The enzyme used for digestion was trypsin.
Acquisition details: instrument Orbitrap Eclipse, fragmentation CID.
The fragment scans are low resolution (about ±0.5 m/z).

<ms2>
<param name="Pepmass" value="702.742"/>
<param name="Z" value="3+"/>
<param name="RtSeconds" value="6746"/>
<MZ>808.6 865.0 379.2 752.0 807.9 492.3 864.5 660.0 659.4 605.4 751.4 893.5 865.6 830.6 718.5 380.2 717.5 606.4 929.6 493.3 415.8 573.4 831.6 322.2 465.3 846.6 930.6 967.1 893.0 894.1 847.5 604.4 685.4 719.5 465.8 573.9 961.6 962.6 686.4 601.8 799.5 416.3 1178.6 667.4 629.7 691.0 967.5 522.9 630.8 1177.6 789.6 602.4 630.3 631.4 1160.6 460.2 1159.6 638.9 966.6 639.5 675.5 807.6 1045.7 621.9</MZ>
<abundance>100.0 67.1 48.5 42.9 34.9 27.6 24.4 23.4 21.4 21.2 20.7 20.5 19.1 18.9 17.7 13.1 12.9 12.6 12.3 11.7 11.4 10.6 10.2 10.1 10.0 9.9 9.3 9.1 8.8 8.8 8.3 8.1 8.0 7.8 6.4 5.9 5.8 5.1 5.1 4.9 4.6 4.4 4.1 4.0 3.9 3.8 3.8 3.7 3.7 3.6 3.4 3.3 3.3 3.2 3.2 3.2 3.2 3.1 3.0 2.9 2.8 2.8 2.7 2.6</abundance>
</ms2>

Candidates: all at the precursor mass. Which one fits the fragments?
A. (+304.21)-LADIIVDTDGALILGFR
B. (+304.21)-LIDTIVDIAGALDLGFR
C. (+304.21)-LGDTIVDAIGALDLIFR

Candidate A. Counting the matched b and y ions gives 15 for A, 5 for B and 4 for C.

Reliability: 99%
Annotated peaks: 322.2 -> y2 | 379.2 -> y3 | 380.2 -> y3 iso1 | 465.3 -> b6^2+ | 492.3 -> y4 | 493.3 -> y4 iso1 | 573.4 -> b8^2+ | 604.4 -> b3 | 605.4 -> y5 | 621.9 -> b9-H2O^2+ | 638.9 -> y12^2+ | 659.4 -> b10^2+ | 717.5 -> b4 | 718.5 -> y6 | 719.5 -> y6 iso1 | 751.4 -> b12^2+ | 752.0 -> y14^2+ | 789.6 -> y7 | 807.9 -> b13^2+ | 830.6 -> b5 | 831.6 -> b5 iso1 | 846.6 -> y8 | 864.5 -> b14^2+ | 893.0 -> b15^2+ | 929.6 -> b6 | 930.6 -> b6 iso1 | 961.6 -> y9 | 966.6 -> b16^2+ | 1159.6 -> y11-H2O | 1160.6 -> y11-NH3 | 1177.6 -> y11